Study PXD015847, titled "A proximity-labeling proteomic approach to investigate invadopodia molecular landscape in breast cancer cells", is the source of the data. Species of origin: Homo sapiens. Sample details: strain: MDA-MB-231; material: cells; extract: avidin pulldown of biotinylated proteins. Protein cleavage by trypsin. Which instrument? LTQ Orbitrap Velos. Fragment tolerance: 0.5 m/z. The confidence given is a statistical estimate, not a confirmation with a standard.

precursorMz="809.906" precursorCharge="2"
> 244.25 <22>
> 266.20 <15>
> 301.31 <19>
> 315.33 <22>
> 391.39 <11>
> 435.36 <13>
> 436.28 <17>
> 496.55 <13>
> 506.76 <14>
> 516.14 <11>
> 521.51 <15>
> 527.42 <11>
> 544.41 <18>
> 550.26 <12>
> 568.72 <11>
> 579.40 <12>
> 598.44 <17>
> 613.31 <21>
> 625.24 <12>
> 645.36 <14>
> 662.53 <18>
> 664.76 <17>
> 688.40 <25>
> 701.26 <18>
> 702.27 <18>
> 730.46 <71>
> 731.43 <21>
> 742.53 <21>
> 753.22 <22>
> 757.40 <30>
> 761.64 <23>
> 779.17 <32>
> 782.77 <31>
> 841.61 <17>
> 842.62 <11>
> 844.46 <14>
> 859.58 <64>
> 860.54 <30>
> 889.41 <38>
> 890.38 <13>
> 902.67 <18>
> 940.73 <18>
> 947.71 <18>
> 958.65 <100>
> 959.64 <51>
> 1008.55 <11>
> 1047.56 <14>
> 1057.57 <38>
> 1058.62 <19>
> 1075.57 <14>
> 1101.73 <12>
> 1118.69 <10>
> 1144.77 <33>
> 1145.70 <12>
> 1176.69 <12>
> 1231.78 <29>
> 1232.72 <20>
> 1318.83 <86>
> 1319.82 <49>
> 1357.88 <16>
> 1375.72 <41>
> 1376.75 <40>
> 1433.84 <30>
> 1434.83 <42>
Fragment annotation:
  244.25 y2
  301.31 b2
  315.33 y3
  527.42 y5-NH3
  544.41 y5
  730.46 y6
  731.43 y6 isotope
  742.53 b7-H2O
  859.58 y7
  860.54 y7 isotope
  889.41 b8
  890.38 b8 isotope
  958.65 y8
  959.64 y8 isotope
  1057.57 y9 or b9-H2O
  1075.57 b9
  1144.77 y10
  1145.70 y10 isotope
  1176.69 b10
  1231.78 y11
  1232.72 y11 isotope
  1318.83 y12
  1319.82 y12 isotope
  1375.72 b12
  1376.75 b12 isotope
  1433.84 y13
Top candidate: (cam)-KDSSSVVEWTQAPK, leaning, 80%; or K(cam)DSSSVVEWTQAPK, doubtful, 5%
Source protein: TBC1 domain family member 15 (TBC1D15, Q8TC07); Protein positions: 68-81; Protein's organism: Homo sapiens; Measured neutral mass: 1617.797 Da